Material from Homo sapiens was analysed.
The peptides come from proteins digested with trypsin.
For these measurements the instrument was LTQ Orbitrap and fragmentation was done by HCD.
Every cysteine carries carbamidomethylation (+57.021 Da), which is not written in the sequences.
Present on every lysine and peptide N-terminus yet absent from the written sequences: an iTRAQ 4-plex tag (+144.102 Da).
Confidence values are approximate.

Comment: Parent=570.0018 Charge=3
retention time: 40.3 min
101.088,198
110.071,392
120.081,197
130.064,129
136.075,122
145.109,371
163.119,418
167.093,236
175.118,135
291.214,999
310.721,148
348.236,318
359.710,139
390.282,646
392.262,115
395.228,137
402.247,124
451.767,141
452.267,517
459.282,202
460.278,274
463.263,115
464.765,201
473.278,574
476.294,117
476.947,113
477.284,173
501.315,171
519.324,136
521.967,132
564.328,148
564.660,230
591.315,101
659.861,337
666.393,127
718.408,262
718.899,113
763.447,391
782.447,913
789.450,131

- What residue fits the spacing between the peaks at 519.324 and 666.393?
  Delta = 147.069; match: phenylalanine (F) (residue mass 147.068).

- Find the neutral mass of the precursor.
  Mass (neutral) 1706.984 Da, computed as (m/z − 1.00728) × 3.

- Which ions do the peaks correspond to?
  * 291.214 = y1 +K
* 390.282 = y2 +V
* 519.324 = y3 +E
* 666.393 = y4 +F
* 763.447 = y5 +P
* 460.278 = y6²⁺ +R
* 789.450 = b4
* 395.228 = b4²⁺
* 473.278 = b5²⁺ +R
* 659.861 = b8²⁺ +PFE
* 501.315 = y3-H2O
* 451.767 = y6-NH3²⁺
* 464.765 = b5-NH3²⁺
* 564.328 = parent-NH3³⁺
* 459.282 = internal-KW
* 120.081 = imm(F)
* 145.109 = cleaved tag
* 564.660 = parent-NH3³⁺ iso1

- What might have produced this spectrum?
  GKWERPFEVK
Certainty: firm, 99%

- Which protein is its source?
  Alpha-1-antitrypsin (SERPINA1, P01009), residues 216 to 225.

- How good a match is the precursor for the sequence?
  Using the theoretical m/z of 570.0017, one obtains an error of +0.1 ppm.

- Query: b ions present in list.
  b4, b5 and b8.

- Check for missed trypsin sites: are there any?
  Number missed: 1, directly after K2.